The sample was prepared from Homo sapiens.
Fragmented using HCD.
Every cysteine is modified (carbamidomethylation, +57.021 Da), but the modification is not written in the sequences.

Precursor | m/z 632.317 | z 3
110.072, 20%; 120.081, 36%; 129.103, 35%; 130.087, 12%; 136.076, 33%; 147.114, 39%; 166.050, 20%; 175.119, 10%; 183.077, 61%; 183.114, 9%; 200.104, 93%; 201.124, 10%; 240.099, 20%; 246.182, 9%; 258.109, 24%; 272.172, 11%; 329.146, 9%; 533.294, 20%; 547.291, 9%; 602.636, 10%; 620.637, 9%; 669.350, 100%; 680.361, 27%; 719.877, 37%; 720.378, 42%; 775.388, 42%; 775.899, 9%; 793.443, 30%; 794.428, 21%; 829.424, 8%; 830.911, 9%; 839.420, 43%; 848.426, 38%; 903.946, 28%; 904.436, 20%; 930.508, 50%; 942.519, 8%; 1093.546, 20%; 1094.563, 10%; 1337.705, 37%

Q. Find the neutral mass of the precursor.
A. Applying (m/z − 1.00728) × 3 yields 1893.929 Da.

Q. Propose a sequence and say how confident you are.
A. AQEQTPFYHLFSEAVK
Posterior probability: 99%

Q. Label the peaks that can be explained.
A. y_1 +K = 147.114; y_2 +V = 246.182; y_5 +SEA = 533.294; y_6 +F = 680.361; y_7 +L = 793.443; y_8 +H = 930.508; y_9 2+ +Y = 547.291; y_11 +PF = 1337.705; y_11 2+ = 669.350; y_12 2+ +T = 719.877; y_14 2+ +EQ = 848.426; b_2 +AQ = 200.104; b_3 +E = 329.146; y_1-H2O = 129.103; y_1-NH3 = 130.087; y_13-NH3 2+ = 775.388; y_14-H2O 2+ = 839.420; y_15-NH3 2+ = 903.946; b_2-NH3 = 183.077; internal QE-H2O = 240.099; internal QE = 258.109; imm. H = 110.072; imm. F = 120.081; imm. Y = 136.076; y_12 2+ iso1 = 720.378